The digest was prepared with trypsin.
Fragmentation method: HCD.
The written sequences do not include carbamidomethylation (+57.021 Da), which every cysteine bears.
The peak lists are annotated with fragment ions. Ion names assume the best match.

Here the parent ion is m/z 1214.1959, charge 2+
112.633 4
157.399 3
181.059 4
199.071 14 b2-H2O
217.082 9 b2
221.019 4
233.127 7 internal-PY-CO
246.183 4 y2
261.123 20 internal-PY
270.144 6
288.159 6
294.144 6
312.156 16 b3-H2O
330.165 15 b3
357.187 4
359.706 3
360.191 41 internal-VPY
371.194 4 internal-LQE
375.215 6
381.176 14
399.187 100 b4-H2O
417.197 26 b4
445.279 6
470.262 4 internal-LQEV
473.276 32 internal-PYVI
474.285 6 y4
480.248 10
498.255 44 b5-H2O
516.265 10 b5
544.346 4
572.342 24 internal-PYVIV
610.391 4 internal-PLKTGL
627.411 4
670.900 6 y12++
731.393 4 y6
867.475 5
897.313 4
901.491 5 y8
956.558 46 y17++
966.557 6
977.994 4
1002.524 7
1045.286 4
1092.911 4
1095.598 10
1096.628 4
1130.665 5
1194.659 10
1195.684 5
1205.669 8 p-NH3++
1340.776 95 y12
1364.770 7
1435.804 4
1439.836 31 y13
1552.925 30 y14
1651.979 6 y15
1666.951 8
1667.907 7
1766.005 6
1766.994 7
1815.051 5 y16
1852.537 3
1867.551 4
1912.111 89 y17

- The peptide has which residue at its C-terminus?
  Lysine [K].

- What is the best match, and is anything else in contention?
  [Acetyl]-SSLSVPYVIVPLKTGLQEVEVK, probability 99%

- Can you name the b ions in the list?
  b2, b3, b4 and b5.

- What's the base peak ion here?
  m/z 399.187 is due to b4-H2O, that is, the first 4 residues (SSLS), charge 1+ after loss of water.

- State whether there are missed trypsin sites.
  1: after K13.

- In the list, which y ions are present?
  y2, y4, y6, y8, y12, y13, y14, y15, y16 and y17.